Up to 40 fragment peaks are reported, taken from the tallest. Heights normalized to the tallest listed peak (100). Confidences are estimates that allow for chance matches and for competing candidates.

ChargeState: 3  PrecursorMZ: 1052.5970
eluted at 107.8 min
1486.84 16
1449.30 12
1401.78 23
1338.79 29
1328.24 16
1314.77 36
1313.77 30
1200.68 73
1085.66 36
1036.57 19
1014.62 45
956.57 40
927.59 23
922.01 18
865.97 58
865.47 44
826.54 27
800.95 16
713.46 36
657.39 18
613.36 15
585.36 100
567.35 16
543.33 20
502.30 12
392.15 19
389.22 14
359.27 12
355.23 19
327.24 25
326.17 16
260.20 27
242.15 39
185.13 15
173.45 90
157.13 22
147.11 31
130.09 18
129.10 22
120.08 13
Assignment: ALGLFANLRPTAIFDELLDASTLKPEVLK
ID confidence: 0.99
Mods: none | Elemental formula: C146H239N35O42 | Monoisotopic mass: 3154.7642 Da | Precursor mass error: +1.6 ppm | Matched intensity: 86% | Backbone bonds with an ion: 20 of 28 | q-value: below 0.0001 | Residues the ladder does not order: A1-L2, A6-R9, P10-A12, F14-D15, P25-E26
Peak identities: 120.08 -> imm F | 129.10 -> y1-H2O | 130.09 -> y1-NH3 | 147.11 -> y1 | 157.13 -> a2 | 185.13 -> b2 | 242.15 -> b3 | 260.20 -> y2 | 326.17 -> PEV internal | 327.24 -> a4 | 355.23 -> b4 | 359.27 -> y3 | 389.22 -> GLFA internal | 392.15 -> FDE internal | 502.30 -> b5 | 543.33 -> y10(2+) | 567.35 -> y5-H2O | 585.36 -> y5 | 613.36 -> b12(2+) | 657.39 -> y12(2+) | 713.46 -> y6 | 800.95 -> b15(2+) | 826.54 -> y7 | 865.47 -> b16(2+) | 865.97 -> b16(2+) M+1 | 922.01 -> b17(2+) | 927.59 -> y8 | 956.57 -> b9 | 1014.62 -> y9 | 1085.66 -> y10 | 1200.68 -> y11 | 1313.77 -> y12 | 1314.77 -> y12 M+1 | 1338.79 -> b13 | 1449.30 -> y26-NH3(2+)

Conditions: Species in the dataset: Sulfurospirillum multivorans and Sulfurospirillum cavolei NBRC 109482. Experimental condition: material: cells; extract: crude extract, short SDS gel cleanup. Proteolysis: trypsin. The instrument in this experiment was Orbitrap Fusion; ions were fragmented by HCD.